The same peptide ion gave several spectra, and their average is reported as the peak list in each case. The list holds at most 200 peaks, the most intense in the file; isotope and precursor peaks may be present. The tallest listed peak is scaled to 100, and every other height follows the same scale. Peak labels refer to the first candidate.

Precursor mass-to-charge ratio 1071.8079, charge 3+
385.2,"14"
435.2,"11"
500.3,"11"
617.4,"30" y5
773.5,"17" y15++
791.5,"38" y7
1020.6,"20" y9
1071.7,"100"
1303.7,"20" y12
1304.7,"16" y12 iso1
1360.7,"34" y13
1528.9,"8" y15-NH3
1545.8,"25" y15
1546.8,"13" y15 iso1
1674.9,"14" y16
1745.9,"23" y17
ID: EFGDDASSPSVYNVAEANGPGENDSSLDNKK
Confidence in the match: fairly confident
Competing matches: n/a
Molecular formula: C133H201N37O56; Intensity explained: 65%; Cleavages seen: 8 of 30; Order taken from the database: E1-V14, A17-N18, P20-E22, N23-D24, L27-K31

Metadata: The analysed material came from Zea mays. Precursors were fragmented using HCD. Fragment m/z values are accurate only to about 0.5.